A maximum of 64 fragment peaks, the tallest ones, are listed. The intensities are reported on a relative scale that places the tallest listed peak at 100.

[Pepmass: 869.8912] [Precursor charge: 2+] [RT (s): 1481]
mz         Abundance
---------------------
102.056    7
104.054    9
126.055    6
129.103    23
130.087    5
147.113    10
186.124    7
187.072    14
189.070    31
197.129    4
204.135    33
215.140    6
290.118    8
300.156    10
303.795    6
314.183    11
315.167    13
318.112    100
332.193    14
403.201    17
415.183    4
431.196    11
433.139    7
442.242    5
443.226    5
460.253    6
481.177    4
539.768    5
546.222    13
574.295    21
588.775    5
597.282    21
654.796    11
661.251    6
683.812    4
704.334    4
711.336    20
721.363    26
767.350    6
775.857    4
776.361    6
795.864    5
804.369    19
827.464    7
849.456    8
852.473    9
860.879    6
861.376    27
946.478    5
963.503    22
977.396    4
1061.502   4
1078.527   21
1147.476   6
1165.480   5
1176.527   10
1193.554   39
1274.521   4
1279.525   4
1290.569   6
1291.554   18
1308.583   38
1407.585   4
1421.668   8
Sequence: MGEIDN[Deamidated]DNKFNQQGK (confidence 99%)
Modified residues: deamidation on N6
Elemental formula: C71H111N21O28S
Theoretical neutral mass: 1737.7628 Da
Precursor mass error: +2.9 ppm
Share of listed intensity explained: 91%
Identified fragments: 147.113 y(1) | 204.135 y(2) | 332.193 y(3) | 460.253 y(4) | 574.295 y(5) | 721.363 y(6) | 849.456 y(7) | 963.503 y(8) | 1078.527 y(9) | 539.768 y(9)^2 | 1193.554 y(10) | 597.282 y(10)^2 | 1308.583 y(11) | 654.796 y(11)^2 | 1421.668 y(12) | 711.336 y(12)^2 | 775.857 y(13)^2 | 804.369 y(14)^2 | 189.070 b(2) | 318.112 b(3) | 431.196 b(4) | 546.222 b(5) | 661.251 b(6) | 1165.480 b(10) | 1279.525 b(11) | 1407.585 b(12) | 129.103 y(1)-18 | 130.087 y(1)-17 | 186.124 y(2)-18 | 314.183 y(3)-18 | 315.167 y(3)-17 | 442.242 y(4)-18 | 443.226 y(4)-17 | 704.334 y(6)-17 | 946.478 y(8)-17 | 1061.502 y(9)-17 | 1176.527 y(10)-17 | 1290.569 y(11)-18 | 1291.554 y(11)-17 | 767.350 y(13)-17^2 | 1147.476 b(10)-18 | 290.118 a(3) | 403.201 a(4) | 860.879 precursor-18^2 | 861.376 precursor-17^2 | 187.072 internal GE | 300.156 internal GEI | 415.183 internal GEID | 102.056 imm E | 104.054 imm M | 776.361 y(13)^2 isotope

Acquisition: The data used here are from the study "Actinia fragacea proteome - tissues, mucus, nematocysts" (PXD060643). Origin (species): Actinia fragacea. Recorded for this sample: extract: SDT buffer protein extract, trypsin digest. Protease used: trypsin. Setup: Q Exactive HF, HCD.